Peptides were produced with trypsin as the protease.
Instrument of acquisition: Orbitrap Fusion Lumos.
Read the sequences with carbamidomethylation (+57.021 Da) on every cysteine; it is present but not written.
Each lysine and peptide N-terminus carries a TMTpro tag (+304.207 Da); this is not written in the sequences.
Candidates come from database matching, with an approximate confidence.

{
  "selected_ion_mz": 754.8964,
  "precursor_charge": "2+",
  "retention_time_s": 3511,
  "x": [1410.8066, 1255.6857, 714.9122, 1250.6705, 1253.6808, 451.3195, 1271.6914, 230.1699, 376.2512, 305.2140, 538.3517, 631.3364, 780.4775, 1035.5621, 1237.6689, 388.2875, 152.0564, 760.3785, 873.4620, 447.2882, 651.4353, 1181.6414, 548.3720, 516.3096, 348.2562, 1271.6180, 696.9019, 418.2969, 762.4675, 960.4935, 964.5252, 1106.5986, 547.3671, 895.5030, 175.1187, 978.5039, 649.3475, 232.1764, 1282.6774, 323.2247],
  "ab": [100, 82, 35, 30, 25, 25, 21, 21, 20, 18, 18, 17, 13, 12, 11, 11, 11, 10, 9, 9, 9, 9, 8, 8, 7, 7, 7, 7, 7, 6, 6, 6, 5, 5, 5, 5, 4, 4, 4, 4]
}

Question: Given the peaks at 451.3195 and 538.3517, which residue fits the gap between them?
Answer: The peaks are 87.0322 apart, matching serine (S) with residue mass 87.0320.

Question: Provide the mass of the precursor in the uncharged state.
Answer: Neutral mass: 1507.778 Da; formula: (m/z − 1.00728) × 2.

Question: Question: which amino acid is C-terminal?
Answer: Lysine, written K.

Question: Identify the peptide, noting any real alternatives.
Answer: AAS[+79.9663]DELSK
How sure: 99%

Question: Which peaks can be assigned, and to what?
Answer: 305.2140 -> tag ion | 348.2562 -> a1 | 376.2512 -> b1 | 447.2882 -> b2 | 451.3195 -> y1 | 516.3096 -> b3-H3PO4 | 538.3517 -> y2 | 631.3364 -> b4-H3PO4 | 651.4353 -> y3 | 760.3785 -> b5-H3PO4 | 762.4675 -> y4-H2O | 780.4775 -> y4 | 873.4620 -> b6-H3PO4 | 895.5030 -> y5 | 960.4935 -> b7-H3PO4 | 964.5252 -> y6-H3PO4 | 1035.5621 -> y7-H3PO4

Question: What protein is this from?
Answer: Vinculin (Vcl, Q64727), residues 785 to 792.

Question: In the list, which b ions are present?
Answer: b1 and b2.